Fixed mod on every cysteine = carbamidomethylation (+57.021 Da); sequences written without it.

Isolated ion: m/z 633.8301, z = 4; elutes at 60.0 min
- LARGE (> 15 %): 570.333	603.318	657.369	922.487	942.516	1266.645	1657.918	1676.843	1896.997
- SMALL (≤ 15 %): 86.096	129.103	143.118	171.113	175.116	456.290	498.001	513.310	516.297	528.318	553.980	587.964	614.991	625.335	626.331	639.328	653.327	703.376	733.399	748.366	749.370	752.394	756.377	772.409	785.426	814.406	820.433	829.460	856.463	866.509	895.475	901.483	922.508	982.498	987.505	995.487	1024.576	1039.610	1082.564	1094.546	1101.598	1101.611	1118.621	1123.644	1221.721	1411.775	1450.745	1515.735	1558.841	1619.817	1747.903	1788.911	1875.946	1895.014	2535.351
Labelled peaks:
| m/z | ion |
|---|---|
| 175.12 | y1 +R |
| 456.29 | y4 +PLA |
| 513.31 | y5 +G |
| 570.33 | y6 +G |
| 657.37 | y7 +S |
| 785.43 | y8 +Q |
| 856.46 | y9 +A |
| 1082.56 | y11 +PE |
| 748.37 | b8 |
| 987.51 | b11 +PAA |
| 1450.75 | b15 |
| 1676.84 | b17 +PE |
| 1747.90 | b18 +A |
| 1875.95 | b19 +Q |
| 639.33 | y13-H2O²⁺ |
| 1266.65 | p²⁺ |
| 86.10 | imm(L/I) |
Peptide: M[Oxidation]SGASGKIPAAIHVNPEAQSGGPLAR
Reliability: 0.90
Also possible: nothing close
Modified residues: oxidation on M1
Error: -0.1 ppm
Share of listed intensity explained: 43%
Bonds covered: 10 of 25

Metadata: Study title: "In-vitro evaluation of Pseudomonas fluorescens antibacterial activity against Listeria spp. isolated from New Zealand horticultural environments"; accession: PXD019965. In terms of species, the sample is from Pseudomonas fluorescens. The sample: material: cells; medium: BHI broth; time: 24 h growth; extract: whole-cell lysate, tryptic digest. Protein digestion was performed with trypsin. MS used: TripleTOF 6600.